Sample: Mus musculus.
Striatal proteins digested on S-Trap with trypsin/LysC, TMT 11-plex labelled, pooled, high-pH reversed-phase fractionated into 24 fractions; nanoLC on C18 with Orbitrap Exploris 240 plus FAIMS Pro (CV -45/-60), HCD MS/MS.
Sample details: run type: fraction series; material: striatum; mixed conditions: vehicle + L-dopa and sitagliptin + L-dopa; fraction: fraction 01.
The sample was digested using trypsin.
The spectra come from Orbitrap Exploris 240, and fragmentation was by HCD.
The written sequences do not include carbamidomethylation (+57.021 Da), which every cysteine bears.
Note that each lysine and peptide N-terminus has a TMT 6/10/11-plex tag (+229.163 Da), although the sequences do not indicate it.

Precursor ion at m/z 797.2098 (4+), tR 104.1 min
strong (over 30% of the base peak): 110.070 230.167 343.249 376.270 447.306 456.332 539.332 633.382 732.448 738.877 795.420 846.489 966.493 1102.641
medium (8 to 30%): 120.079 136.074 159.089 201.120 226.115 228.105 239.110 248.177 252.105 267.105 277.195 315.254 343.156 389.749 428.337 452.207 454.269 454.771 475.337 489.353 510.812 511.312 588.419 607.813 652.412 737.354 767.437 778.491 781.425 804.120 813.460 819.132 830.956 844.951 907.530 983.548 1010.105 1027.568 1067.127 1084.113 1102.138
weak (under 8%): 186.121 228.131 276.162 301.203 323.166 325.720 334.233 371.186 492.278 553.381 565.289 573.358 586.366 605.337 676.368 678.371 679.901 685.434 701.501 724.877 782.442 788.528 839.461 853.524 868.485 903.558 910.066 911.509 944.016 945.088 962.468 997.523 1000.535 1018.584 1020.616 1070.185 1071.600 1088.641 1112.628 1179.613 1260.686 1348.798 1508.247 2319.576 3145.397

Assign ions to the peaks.
110.070 is H immonium | 159.089 is W immonium | 226.115 is internal PQ | 230.167 is whole tag | 252.105 is internal HN | 315.254 is a1 | 323.166 is internal PPQ | 343.249 is b1 | 371.186 is internal QEI | 376.270 is y1 | 428.337 is a2 | 447.306 is y2 | 452.207 is internal PPQE | 456.332 is b2 | 492.278 is y6²⁺ | 553.381 is b3 | 565.289 is internal PPQEI | 586.366 is internal DKL | 633.382 is y3 | 678.371 is internal PPQEIL | 685.434 is internal LVDK | 732.448 is y4 | 778.491 is b5 | 846.489 is y5 | 907.530 is b6 | 911.509 is y12-NH3²⁺ | 945.088 is b13²⁺ | 983.548 is y6 | 1020.616 is b7 | 1102.138 is b16²⁺

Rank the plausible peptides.
* LLPPQEILVDKLAENAHNVWAK 99%

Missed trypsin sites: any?
Number missed: 1, directly after K11.

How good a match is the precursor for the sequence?
The mass error is -15.1 ppm, as the calculated m/z is 797.2218.

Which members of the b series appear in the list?
b1, b2, b3, b5, b6, b7, b13 and b16.